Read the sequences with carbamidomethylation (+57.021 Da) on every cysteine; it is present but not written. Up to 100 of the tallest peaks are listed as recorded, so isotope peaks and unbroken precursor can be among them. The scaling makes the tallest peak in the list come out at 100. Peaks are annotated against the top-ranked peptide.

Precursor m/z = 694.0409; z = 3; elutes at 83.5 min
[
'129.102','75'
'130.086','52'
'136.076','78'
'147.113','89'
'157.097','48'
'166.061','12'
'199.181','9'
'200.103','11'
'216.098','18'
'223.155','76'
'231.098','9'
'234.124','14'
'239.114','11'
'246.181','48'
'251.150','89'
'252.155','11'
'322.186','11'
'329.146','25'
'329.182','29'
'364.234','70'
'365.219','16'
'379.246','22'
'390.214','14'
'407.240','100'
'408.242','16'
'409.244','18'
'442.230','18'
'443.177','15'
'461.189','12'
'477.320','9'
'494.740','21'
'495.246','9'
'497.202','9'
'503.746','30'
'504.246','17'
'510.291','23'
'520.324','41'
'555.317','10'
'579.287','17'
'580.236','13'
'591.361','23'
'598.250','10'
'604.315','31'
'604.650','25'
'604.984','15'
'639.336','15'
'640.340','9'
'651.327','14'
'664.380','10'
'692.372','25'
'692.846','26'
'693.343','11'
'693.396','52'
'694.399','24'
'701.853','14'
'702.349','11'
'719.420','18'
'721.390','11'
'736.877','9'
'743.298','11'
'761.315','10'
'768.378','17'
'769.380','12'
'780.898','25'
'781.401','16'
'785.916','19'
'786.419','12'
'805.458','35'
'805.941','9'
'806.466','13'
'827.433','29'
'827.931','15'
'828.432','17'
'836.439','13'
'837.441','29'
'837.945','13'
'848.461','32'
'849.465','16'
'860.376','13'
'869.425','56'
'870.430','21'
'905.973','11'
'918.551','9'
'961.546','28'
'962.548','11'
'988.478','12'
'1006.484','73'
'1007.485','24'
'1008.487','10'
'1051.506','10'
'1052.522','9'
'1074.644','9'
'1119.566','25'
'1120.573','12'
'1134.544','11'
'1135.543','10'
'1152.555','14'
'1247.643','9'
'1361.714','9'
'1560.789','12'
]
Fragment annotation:
a1 129.102
y1-NH3 130.086
Y immonium 136.076
y1 147.113
b1 157.097
internal-AQ 200.103
internal-LH-CO 223.155
internal-TE 231.098
internal-HT 239.114
y2 246.181
internal-LH 251.150
internal-LH iso1 252.155
internal-HIA 322.186
internal-AQE 329.146
internal-LHI 364.234
a3 379.246
b3 407.240
b3 iso1 408.242
y3 409.244
internal-IAQE 442.230
internal-TEET 461.189
y8-H2O^2 494.740
y8-H2O^2 iso1 495.246
internal-HTEE 497.202
y8^2 503.746
y8^2 iso1 504.246
y4 510.291
b4 520.324
b5 591.361
y15^3 604.315
y15^3 iso1 604.650
y15^3 iso2 604.984
y5 639.336
y5 iso1 640.340
b6 719.420
b12^2 721.390
y6 768.378
y6 iso1 769.380
y13^2 780.898
y13^2 iso1 781.401
b13^2 785.916
b13^2 iso1 786.419
b14-H2O^2 827.433
b14-H2O^2 iso1 827.931
b14-H2O^2 iso2 828.432
b14^2 836.439
y14^2 837.441
y14^2 iso1 837.945
b7 848.461
b7 iso1 849.465
y7 869.425
y7 iso1 870.430
y15^2 905.973
b8 961.546
b8 iso1 962.548
y8-H2O 988.478
y8 1006.484
y8 iso1 1007.485
y8 iso2 1008.487
y9 1119.566
y9 iso1 1120.573
y13 1560.789
Candidates: {"(+43.01)-LLHIAQELLHTEETYVK": "99%"}
PTMs: carbamylation on the N-terminus
Chemical formula: C94H150N24O29
Theoretical neutral mass: 2079.1001 Da
Bonds covered: 16 of 16
Order not fixed by the main ion series: none

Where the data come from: organism=Homo sapiens. Recorded for this sample: clinical group: histologically normal; time: adult; material: monocytes; extract: basic reversed-phase peptide fractionation; method: basic reversed-phase fractionation, LTQ Orbitrap Elite; fraction: 05. Protease for the digest: trypsin. The data were collected using HCD fragmentation.